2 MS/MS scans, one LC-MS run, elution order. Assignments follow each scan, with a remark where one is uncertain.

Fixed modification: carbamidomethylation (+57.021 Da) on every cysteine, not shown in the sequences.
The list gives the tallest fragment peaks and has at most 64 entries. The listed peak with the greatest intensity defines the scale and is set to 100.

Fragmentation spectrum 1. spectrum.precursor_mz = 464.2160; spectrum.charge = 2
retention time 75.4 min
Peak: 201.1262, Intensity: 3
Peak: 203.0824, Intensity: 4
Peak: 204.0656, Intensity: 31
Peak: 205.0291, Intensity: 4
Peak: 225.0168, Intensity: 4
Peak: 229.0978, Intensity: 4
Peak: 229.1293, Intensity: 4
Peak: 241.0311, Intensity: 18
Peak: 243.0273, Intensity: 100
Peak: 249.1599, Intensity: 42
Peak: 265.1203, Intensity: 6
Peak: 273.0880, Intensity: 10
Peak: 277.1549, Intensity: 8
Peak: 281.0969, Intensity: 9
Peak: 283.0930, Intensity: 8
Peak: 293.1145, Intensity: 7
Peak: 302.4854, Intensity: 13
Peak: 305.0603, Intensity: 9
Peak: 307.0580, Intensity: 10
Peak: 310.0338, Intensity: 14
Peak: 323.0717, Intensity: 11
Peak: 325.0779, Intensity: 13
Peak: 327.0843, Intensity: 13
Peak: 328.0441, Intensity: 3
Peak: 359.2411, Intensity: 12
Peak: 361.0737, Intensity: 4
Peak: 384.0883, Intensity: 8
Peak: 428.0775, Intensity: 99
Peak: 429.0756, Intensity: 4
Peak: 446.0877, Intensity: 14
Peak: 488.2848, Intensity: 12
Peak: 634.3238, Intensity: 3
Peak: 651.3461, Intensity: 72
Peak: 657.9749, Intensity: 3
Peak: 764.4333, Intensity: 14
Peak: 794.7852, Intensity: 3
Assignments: no ion series assigned
Ranking: no reliable match

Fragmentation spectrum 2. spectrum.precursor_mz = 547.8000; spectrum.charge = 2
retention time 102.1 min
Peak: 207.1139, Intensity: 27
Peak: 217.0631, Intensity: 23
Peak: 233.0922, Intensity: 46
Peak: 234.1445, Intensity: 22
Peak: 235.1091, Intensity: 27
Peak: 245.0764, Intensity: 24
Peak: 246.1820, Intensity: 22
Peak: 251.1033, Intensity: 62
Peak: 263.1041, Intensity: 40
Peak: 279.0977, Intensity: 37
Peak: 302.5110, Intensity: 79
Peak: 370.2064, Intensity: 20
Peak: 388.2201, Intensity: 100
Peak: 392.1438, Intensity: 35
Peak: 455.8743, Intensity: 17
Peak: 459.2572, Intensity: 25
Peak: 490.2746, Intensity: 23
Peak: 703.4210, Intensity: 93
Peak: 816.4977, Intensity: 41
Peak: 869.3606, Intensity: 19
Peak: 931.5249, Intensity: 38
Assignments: 703.4210 = y7; 251.1033 = a2; 816.4977 = y8; 931.5249 = y9; 279.0977 = b2; 459.2572 = y4-NH3; 246.1820 = y2
Ranking: {"YDLGGLVMVK": "90%"}
PTMs: none
Precursor error: +1.2 ppm
Matched intensity: 39%
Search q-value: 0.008

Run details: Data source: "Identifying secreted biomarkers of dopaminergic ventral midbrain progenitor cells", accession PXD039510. Taxonomy: Homo sapiens. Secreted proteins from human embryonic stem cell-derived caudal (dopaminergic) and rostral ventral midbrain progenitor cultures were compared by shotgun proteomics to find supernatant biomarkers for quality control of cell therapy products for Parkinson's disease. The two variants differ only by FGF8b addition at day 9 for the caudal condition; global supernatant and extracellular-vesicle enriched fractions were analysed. Experimental condition: method: label-free LC-MS/MS, Q Exactive HF-X. enzyme=trypsin. Fragmentation = HCD.